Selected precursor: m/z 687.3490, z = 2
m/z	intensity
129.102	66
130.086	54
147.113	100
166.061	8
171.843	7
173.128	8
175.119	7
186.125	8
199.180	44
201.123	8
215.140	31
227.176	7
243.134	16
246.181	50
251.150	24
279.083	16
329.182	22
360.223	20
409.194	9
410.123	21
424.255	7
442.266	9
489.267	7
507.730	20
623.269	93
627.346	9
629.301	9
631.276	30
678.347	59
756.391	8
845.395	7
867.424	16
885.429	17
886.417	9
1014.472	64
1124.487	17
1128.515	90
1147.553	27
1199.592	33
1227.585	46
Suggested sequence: EIIRDEEENVK
Conf.: firm
Elemental formula: C57H96N16O23
Matched intensity: 67%
Bond coverage: 7 of 10
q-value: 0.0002
Protein's organism: Psylliodes chrysocephalus
Neutral mass: 1372.683 Da
Residues the ladder does not order: E1-I2, I3-D5
Peak assignments: y1-18 = 129.102 | y1-17 = 130.086 | y1 = 147.113 | int(II-28) = 199.180 | a2 = 215.140 | int(II) = 227.176 | b2 = 243.134 | y2 = 246.181 | y3 = 360.223 | y4 = 489.267 | b5 = 627.346 | prec-18^2+ = 678.347 | b6 = 756.391 | b7-18 = 867.424 | b7 = 885.429 | b8 = 1014.472 | b9 = 1128.515 | a10 = 1199.592 | b10 = 1227.585

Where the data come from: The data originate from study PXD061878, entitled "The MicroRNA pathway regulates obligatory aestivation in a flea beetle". The sample was sourced from Psylliodes chrysocephalus. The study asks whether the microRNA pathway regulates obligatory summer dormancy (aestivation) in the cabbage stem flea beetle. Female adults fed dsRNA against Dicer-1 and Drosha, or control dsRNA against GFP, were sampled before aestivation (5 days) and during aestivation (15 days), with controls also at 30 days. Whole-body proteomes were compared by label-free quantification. The sample: material: whole body, adult females (pool of 4). Digested with trypsin. Acquisition details: instrument Q Exactive, fragmentation HCD.